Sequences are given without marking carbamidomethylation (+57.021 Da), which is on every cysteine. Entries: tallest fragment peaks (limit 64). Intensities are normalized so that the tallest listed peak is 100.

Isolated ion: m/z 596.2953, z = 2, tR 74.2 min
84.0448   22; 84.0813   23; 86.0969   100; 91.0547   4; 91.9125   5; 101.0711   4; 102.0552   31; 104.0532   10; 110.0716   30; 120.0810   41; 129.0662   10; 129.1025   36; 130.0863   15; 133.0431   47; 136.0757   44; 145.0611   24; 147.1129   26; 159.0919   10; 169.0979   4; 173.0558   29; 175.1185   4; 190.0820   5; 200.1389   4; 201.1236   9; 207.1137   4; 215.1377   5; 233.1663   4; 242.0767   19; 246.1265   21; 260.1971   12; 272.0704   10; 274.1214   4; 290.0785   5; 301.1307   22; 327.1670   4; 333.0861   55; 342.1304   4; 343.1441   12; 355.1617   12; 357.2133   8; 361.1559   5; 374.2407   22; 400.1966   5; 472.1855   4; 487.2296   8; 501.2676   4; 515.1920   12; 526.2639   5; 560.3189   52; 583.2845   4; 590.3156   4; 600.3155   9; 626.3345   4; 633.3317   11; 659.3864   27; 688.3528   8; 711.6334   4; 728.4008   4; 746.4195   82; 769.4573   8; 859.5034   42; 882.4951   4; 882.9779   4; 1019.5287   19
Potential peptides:
1) (carb)-ECLSVWNIK (almost certain)
Molecular formula: C52H82N14O16S | Matched intensity: 72% | Backbone bonds with an ion: 8 of 8 | Taxon: Homo sapiens | Order taken from the database: none
Interpreted peaks: 84.0448 [imm E-H2O], 84.0813 [imm K-NH3], 86.0969 [imm L/I], 102.0552 [imm E], 129.1025 [y1-H2O], 130.0863 [y1-NH3], 133.0431 [imm C(cam)], 145.0611 [a1], 147.1129 [y1], 159.0919 [imm W], 173.0558 [b1], 201.1236 [internal-LS], 246.1265 [internal-CL-CO], 260.1971 [y2], 274.1214 [internal-CL], 301.1307 [internal-WN], 333.0861 [b2], 343.1441 [internal-CLS-H2O], 357.2133 [y3-NH3], 361.1559 [internal-CLS], 374.2407 [y3], 400.1966 [internal-VWN], 487.2296 [internal-SVWN], 501.2676 [y8-H2O 2+], 515.1920 [b4-H2O], 560.3189 [y4], 659.3864 [y5], 746.4195 [y6], 859.5034 [y7], 1019.5287 [y8]

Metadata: Species of origin: Homo sapiens. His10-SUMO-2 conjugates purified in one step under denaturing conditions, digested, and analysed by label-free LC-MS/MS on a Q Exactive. Conditions of this sample: strain: U2OS; treatment: hydroxyurea; time: 24 h; extract: His10-SUMO-2 conjugate purification (denaturing). Proteolytic enzyme: trypsin. The fragmentation method was HCD.